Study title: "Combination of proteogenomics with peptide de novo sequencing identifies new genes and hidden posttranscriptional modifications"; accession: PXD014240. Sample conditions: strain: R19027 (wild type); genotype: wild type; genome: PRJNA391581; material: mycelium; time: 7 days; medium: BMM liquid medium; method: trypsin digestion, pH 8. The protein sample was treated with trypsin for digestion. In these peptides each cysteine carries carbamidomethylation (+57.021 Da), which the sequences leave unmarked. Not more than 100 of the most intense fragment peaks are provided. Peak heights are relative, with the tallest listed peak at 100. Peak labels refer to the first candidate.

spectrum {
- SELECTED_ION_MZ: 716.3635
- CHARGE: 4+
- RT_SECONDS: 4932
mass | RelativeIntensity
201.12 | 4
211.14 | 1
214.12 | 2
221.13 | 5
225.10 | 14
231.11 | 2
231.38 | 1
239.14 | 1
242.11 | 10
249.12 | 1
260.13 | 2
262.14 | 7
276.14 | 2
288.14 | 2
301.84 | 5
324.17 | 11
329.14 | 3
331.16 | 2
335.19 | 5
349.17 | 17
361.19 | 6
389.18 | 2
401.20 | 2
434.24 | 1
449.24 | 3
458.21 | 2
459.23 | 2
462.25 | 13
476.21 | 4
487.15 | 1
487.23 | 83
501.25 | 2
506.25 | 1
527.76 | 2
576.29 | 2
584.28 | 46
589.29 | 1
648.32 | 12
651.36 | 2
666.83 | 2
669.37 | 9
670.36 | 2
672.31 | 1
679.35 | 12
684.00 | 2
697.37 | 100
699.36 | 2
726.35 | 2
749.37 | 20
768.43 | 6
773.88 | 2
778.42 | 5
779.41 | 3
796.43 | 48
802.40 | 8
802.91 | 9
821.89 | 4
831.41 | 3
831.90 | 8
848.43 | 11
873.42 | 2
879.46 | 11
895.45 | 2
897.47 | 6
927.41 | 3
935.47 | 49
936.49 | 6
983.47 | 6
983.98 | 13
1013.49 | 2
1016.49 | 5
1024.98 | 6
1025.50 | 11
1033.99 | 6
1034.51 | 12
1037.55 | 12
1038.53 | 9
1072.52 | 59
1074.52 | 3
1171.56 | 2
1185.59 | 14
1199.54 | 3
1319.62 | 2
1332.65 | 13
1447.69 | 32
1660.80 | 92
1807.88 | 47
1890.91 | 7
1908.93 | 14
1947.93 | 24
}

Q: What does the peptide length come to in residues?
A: It has 27 residues.

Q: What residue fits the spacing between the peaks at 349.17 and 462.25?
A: The peaks are 113.08 apart, matching leucine or isoleucine (L/I) with residue mass 113.08.

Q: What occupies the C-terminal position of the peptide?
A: K = lysine.

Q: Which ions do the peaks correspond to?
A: 697.37 (b6) | 1660.80 (y16) | 487.23 (b4) | 1072.52 (y10) | 935.47 (y9) | 796.43 (b7) | 1807.88 (y17) | 584.28 (b5) | 1447.69 (y13) | 1947.93 (y19-H2O) | 749.37 (y7) | 349.17 (y3) | 1908.93 (y18) | 225.10 (b2) | 1185.59 (y11) | 462.25 (y4) | 1037.55 (b10-H2O) | 679.35 (b6-H2O) | 648.32 (y6) | 879.46 (b8-H2O) | 324.17 (b3) | 848.43 (y8) | 1025.50 (y20-NH3 2+) | 242.11 (internal TGT-H2O) | 669.37 (a6) | 802.40 (y15 2+) | 262.14 (y2) | 1890.91 (y18-H2O) | 983.47 (y19 2+) | 936.49 (b9-H2O) | 897.47 (b8) | 361.19 (internal FGGV) | 1033.99 (y20 2+) | 768.43 (a7) | 778.42 (b7-H2O) | 221.13 (internal TF-CO) | 821.89 (y16-H2O 2+) | 201.12 (internal VT) | 329.14 (internal GGVD) | 449.24 (b8 2+) | 831.41 (y8-NH3) | 1074.52 (y21-H2O 2+) | 260.13 (internal TGT) | 459.23 (y9-H2O 2+) | 527.76 (y10-H2O 2+) | 214.12 (internal GGV) | 666.83 (y12 2+) | 331.16 (y3-H2O) | 895.45 (y17-H2O 2+) | 231.11 (internal TF-H2O) | 699.36 (b14-H2O 2+) | 773.88 (y14 2+) | 211.14 (internal PI) | 249.12 (internal TF)

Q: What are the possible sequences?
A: HSVYPIVTGTFGGVDFLHSVTGELSDK (99%)

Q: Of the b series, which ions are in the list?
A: b2, b3, b4, b5, b6, b7 and b8.

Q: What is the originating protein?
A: Uncharacterized protein (SMACR_02856, A0A8S8ZPR3), residues 265 to 291.

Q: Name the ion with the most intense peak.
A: m/z 697.37 is assigned as b6, that is, the first 6 residues (HSVYPI), charge 1+.